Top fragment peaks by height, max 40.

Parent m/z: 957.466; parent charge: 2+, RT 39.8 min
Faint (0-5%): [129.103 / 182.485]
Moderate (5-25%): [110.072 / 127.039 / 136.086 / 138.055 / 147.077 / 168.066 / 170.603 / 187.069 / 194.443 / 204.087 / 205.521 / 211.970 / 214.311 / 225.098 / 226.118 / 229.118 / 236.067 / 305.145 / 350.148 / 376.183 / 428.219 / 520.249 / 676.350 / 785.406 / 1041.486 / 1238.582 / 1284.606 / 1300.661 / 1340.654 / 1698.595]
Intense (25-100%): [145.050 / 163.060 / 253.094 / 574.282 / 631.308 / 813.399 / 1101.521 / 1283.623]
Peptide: DHPLGGVHPMELGPTATGQ
Certainty: very strong
Formula: C82H128N24O27S
Calculated mass: 1912.9101 Da
Bond coverage: 11 of 18
Protein match: Disintegrin and metalloproteinase domain-containing protein 33 (ADAM33, Q9BZ11)
Position in protein: 755-773
Observed mass: 1912.917 Da
Residues the ladder does not order: D1-H2, L4-G5, G6-V7, P9-M10, E11-L12, P14-T15, T17-G18
Marked peaks:
b2	253.09
b8	813.40
y7	631.31
y6	574.28
y11	1101.52
b12	1283.62
b13	1340.65
y12	1238.58
immonium H	110.07
b10	1041.49
b5	520.25
b7	676.35
a8	785.41
y4	376.18
y1	147.08
y3	305.15
b3	350.15
a2	225.10
y2-NH3	187.07

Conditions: The origin of the sample is Homo sapiens. Fragmentation: HCD.